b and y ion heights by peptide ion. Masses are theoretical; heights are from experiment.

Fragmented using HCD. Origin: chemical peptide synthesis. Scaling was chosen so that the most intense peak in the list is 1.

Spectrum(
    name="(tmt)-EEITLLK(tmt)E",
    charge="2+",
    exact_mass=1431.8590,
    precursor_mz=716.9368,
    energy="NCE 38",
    peak_list=[(359.213, 0.55, "b1"), (488.255, 1.00, "b2"), (505.318, 0.61, "y2"), (601.339, 0.52, "b3"), (618.402, 0.51, "y3"), (643.410, 0.58, "b7(2+)"), (702.387, 0.70, "b4"), (731.486, 0.26, "y4"), (815.471, 0.62, "b5"), (832.534, 0.46, "y5"), (928.555, 0.49, "b6"), (945.618, 0.35, "y6"), (1074.661, 0.22, "y7")]
)

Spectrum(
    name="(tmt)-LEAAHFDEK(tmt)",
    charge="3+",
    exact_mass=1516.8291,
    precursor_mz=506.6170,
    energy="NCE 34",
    peak_list=[(343.254, 0.03, "b1"), (376.219, 0.64, "b5(2+)"), (376.276, 0.17, "y1"), (384.210, 0.02, "y4(2+)"), (449.753, 0.07, "b6(2+)"), (452.740, 0.20, "y5(2+)"), (472.297, 0.09, "b2"), (488.258, 0.01, "y6(2+)"), (505.318, 0.38, "y2"), (523.777, 0.03, "y7(2+)"), (543.334, 0.25, "b3"), (571.788, 0.05, "b8(2+)"), (588.298, 0.01, "y8(2+)"), (614.371, 1.00, "b4"), (620.345, 0.57, "y3"), (751.430, 0.08, "b5"), (767.414, 0.43, "y4"), (904.473, 0.01, "y5")]
)

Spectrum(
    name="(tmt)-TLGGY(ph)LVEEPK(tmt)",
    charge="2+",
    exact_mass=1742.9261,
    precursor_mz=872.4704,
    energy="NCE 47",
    peak_list=[(331.218, 0.85, "b1"), (376.276, 0.33, "y1"), (444.302, 0.30, "b2"), (473.328, 1.00, "y2"), (501.323, 0.22, "b3"), (558.345, 0.36, "b4"), (602.371, 0.05, "y3"), (731.414, 0.05, "y4"), (801.375, 0.24, "b5"), (830.482, 0.03, "y5"), (914.459, 0.10, "b6"), (1013.527, 0.03, "b7"), (1142.570, 0.02, "b8")]
)

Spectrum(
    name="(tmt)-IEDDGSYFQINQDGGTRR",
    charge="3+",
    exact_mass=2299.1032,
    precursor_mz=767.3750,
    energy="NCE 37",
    peak_list=[(175.119, 0.26, "y1"), (245.148, 0.01, "y4(2+)"), (273.659, 1.00, "y5(2+)"), (331.172, 0.03, "y6(2+)"), (331.220, 0.01, "y2"), (343.254, 0.10, "b1"), (395.202, 0.02, "y7(2+)"), (452.223, 0.05, "y8(2+)"), (472.297, 0.06, "b2"), (508.765, 0.04, "y9(2+)"), (546.311, 0.20, "y5"), (572.794, 0.02, "y10(2+)"), (587.324, 0.16, "b3"), (646.329, 0.04, "y11(2+)"), (661.338, 0.02, "y6"), (702.351, 0.19, "b4"), (727.860, 0.02, "y12(2+)"), (759.372, 0.09, "b5"), (771.376, 0.02, "y13(2+)"), (789.396, 0.01, "y7"), (799.887, 0.26, "y14(2+)"), (846.404, 0.30, "b6"), (857.401, 0.09, "y15(2+)"), (903.439, 0.03, "y8"), (914.914, 0.03, "y16(2+)"), (979.435, 0.04, "y17(2+)"), (1009.468, 0.25, "b7"), (1016.523, 0.01, "y9"), (1063.503, 0.05, "b17(2+)"), (1156.536, 0.10, "b8"), (1284.595, 0.07, "b9"), (1754.807, 0.01, "b13")]
)

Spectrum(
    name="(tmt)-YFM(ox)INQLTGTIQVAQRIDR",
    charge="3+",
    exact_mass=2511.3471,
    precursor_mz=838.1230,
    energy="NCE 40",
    peak_list=[(175.119, 1.00, "y1"), (280.169, 0.03, "y4(2+)"), (290.146, 0.09, "y2"), (379.717, 0.04, "y6(2+)"), (393.234, 0.48, "b1"), (403.230, 0.12, "y3"), (429.251, 0.04, "y7(2+)"), (493.281, 0.05, "y8(2+)"), (540.302, 0.55, "b2"), (549.823, 0.07, "y9(2+)"), (559.331, 0.02, "y4"), (600.346, 0.05, "y10(2+)"), (628.857, 0.14, "y11(2+)"), (679.381, 0.10, "y12(2+)"), (687.337, 0.34, "b3"), (735.923, 0.07, "y13(2+)"), (758.427, 0.05, "y6"), (799.952, 0.04, "y14(2+)"), (800.421, 0.19, "b4"), (856.974, 0.09, "y15(2+)"), (857.495, 0.13, "y7"), (913.516, 0.09, "y16(2+)"), (914.464, 0.14, "b5"), (985.554, 0.05, "y8"), (1042.523, 0.11, "b6"), (1098.638, 0.04, "y9"), (1155.607, 0.03, "b7"), (1256.707, 0.05, "y11"), (1357.755, 0.05, "y12")]
)

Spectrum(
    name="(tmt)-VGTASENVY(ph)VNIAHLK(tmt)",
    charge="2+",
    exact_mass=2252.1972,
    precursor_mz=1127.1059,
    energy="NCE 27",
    peak_list=[(329.239, 0.52, "b1"), (376.276, 1.00, "y1"), (386.260, 0.15, "b2"), (487.308, 0.24, "b3"), (489.360, 0.62, "y2"), (558.345, 0.48, "b4"), (626.419, 0.79, "y3"), (645.377, 0.18, "b5"), (697.456, 0.57, "y4"), (774.419, 0.52, "b6"), (810.540, 0.16, "y5"), (882.930, 0.20, "b14(2+)"), (888.462, 0.29, "b7"), (924.583, 0.25, "y6"), (939.472, 0.29, "b15(2+)"), (962.990, 0.36, "y15(2+)"), (987.531, 0.47, "b8"), (1023.651, 0.14, "y7"), (1230.561, 0.16, "b9"), (1266.681, 0.19, "y8"), (1329.629, 0.25, "b10"), (1443.672, 0.13, "b11"), (1479.792, 0.18, "y10"), (1556.756, 0.34, "b12"), (1627.793, 0.29, "b13"), (1695.867, 0.15, "y12"), (1764.852, 0.16, "b14"), (1924.973, 0.17, "y15")]
)

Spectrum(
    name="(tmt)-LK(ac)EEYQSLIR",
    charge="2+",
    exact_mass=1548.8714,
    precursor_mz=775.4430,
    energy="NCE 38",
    peak_list=[(175.119, 1.00, "y1"), (288.203, 0.09, "y2"), (343.254, 0.42, "b1"), (401.287, 0.05, "y3"), (467.758, 0.06, "b5(2+)"), (488.319, 0.09, "y4"), (513.360, 0.28, "b2"), (531.787, 0.02, "b6(2+)"), (575.303, 0.10, "b7(2+)"), (616.378, 0.06, "y5"), (642.402, 0.22, "b3"), (771.445, 0.44, "b4"), (779.441, 0.21, "y6"), (908.484, 0.14, "y7"), (934.508, 0.17, "b5"), (1037.526, 0.12, "y8"), (1062.567, 0.12, "b6"), (1149.599, 0.15, "b7"), (1207.632, 0.20, "y9"), (1262.683, 0.06, "b8"), (1375.767, 0.11, "b9")]
)

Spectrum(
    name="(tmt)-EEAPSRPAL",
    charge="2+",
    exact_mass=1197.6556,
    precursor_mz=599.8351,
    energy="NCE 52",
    peak_list=[(132.102, 0.05, "y1"), (203.139, 0.11, "y2"), (300.192, 0.32, "y3"), (359.213, 0.53, "b1"), (450.243, 0.02, "b6(2+)"), (456.293, 0.03, "y4"), (488.255, 1.00, "b2"), (559.292, 0.62, "b3"), (640.378, 0.05, "y6"), (656.345, 0.05, "b4"), (711.415, 0.08, "y7"), (743.377, 0.06, "b5"), (840.457, 0.03, "y8")]
)

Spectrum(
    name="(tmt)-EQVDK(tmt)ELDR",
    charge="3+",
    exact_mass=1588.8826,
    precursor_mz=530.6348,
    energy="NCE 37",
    peak_list=[(175.119, 0.93, "y1"), (290.146, 0.02, "y2"), (359.213, 0.12, "b1"), (403.230, 0.14, "y3"), (445.269, 0.58, "y5(2+)"), (487.271, 0.15, "b2"), (502.782, 0.04, "y6(2+)"), (529.816, 0.17, "b5(2+)"), (532.273, 0.03, "y4"), (552.317, 0.03, "y7(2+)"), (586.340, 0.07, "b3"), (594.337, 0.43, "b6(2+)"), (616.346, 0.12, "y8(2+)"), (650.879, 0.14, "b7(2+)"), (701.367, 0.40, "b4"), (708.393, 1.00, "b8(2+)"), (889.530, 0.01, "y5"), (1004.557, 0.02, "y6")]
)

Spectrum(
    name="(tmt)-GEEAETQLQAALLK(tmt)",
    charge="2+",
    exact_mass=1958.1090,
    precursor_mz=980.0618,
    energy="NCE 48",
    peak_list=[(287.192, 0.37, "b1"), (376.276, 0.59, "y1"), (416.234, 0.69, "b2"), (489.360, 0.27, "y2"), (545.277, 1.00, "b3"), (602.444, 0.11, "y3"), (616.314, 0.60, "b4"), (673.481, 0.07, "y4"), (744.518, 0.05, "y5"), (745.357, 0.63, "b5"), (846.404, 0.26, "b6"), (974.463, 0.29, "b7"), (1087.547, 0.07, "b8"), (1215.605, 0.04, "b9"), (1286.643, 0.02, "b10")]
)

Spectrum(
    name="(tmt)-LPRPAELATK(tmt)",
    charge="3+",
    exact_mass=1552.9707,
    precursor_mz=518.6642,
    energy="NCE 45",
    peak_list=[(298.708, 0.14, "b3(2+)"), (343.254, 1.00, "b1"), (347.234, 0.01, "b4(2+)"), (376.276, 0.44, "y1"), (382.753, 0.03, "b5(2+)"), (440.307, 0.03, "b2"), (447.274, 0.26, "b6(2+)"), (477.323, 0.54, "y2"), (479.792, 0.02, "y7(2+)"), (503.816, 0.08, "b7(2+)"), (539.335, 0.07, "b8(2+)"), (548.361, 0.57, "y3"), (557.843, 0.02, "y8(2+)"), (589.858, 0.03, "b9(2+)"), (596.408, 0.05, "b3"), (606.369, 0.17, "y9(2+)"), (661.445, 0.27, "y4"), (764.498, 0.02, "b5"), (790.487, 0.12, "y5"), (861.524, 0.08, "y6"), (893.541, 0.16, "b6"), (958.577, 0.24, "y7"), (1006.625, 0.06, "b7"), (1077.662, 0.04, "b8"), (1178.709, 0.02, "b9")]
)

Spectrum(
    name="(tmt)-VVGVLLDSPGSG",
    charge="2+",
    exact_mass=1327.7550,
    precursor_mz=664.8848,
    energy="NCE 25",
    peak_list=[(163.071, 0.03, "y2"), (220.093, 0.01, "y3"), (317.146, 1.00, "y4"), (329.239, 0.03, "b1"), (404.178, 0.16, "y5"), (428.307, 0.03, "b2"), (485.328, 0.02, "b3"), (519.205, 0.02, "y6"), (584.397, 0.16, "b4"), (632.289, 0.02, "y7"), (697.481, 0.24, "b5"), (745.373, 0.01, "y8"), (810.565, 0.18, "b6"), (925.592, 0.29, "b7"), (1012.624, 0.83, "b8"), (1166.698, 0.01, "b10")]
)

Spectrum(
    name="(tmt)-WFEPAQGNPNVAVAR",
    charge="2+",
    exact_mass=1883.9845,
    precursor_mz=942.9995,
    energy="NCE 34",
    peak_list=[(175.119, 0.19, "y1"), (416.250, 0.81, "b1"), (563.318, 0.44, "b2"), (692.361, 1.00, "b3"), (726.426, 0.25, "y7"), (860.450, 0.06, "b5"), (897.490, 0.19, "y9"), (988.509, 0.12, "b6"), (1096.586, 0.06, "y11"), (1159.573, 0.19, "b8"), (1193.639, 0.88, "y12"), (1322.681, 0.12, "y13"), (1469.737, 0.12, "b11")]
)

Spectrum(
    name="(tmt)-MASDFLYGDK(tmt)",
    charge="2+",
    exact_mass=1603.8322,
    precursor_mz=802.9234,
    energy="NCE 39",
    peak_list=[(361.211, 0.48, "b1"), (376.276, 0.99, "y1"), (432.248, 0.26, "b2"), (491.303, 0.11, "y2"), (519.280, 0.13, "b3"), (548.324, 0.37, "y3"), (634.307, 1.00, "b4"), (711.387, 0.37, "y4"), (781.375, 0.43, "b5"), (824.472, 0.16, "y5"), (894.459, 0.31, "b6"), (971.540, 0.19, "y6"), (1057.523, 0.11, "b7"), (1086.567, 0.06, "y7"), (1114.544, 0.06, "b8"), (1173.599, 0.07, "y8"), (1229.571, 0.18, "b9"), (1244.636, 0.09, "y9")]
)